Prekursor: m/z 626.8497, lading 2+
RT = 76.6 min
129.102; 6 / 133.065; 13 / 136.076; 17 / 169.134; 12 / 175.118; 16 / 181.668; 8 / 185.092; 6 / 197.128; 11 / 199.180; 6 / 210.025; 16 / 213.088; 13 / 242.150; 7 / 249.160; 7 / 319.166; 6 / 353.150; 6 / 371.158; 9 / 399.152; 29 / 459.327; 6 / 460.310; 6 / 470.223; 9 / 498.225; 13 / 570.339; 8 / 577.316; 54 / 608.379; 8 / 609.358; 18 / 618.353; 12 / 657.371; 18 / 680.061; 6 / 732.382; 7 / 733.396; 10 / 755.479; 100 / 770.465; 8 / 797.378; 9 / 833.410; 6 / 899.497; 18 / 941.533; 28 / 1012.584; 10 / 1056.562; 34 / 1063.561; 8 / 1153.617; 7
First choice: VPDGEPGLLLSR (confidence 90%)
Mods: none | Elemental formula: C55H93N15O18 | Theoretical neutral mass: 1251.6823 Da | Bond coverage: 5 of 11 | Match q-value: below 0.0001 | From protein: Medium/long-chain-fatty-acid--CoA ligase FadD6 (fadD6, O05307) | Position in protein: 395-406 | Protein's organism: Mycobacterium tuberculosis
What each peak is: 169.13 = a2 | 175.12 = y1 | 185.09 = internal-PD-CO | 197.13 = b2 | 213.09 = internal-PD | 399.15 = internal-PDGE | 470.22 = a5 | 498.23 = b5 | 577.32 = y11²⁺ | 755.48 = y7 | 941.53 = y9 | 1056.56 = y10 | 1153.62 = y11

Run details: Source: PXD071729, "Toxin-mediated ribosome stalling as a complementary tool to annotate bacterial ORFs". Sample species: Mycobacterium tuberculosis H37Rv. Protease for the digest: trypsin. Acquisition instrument: Orbitrap Eclipse.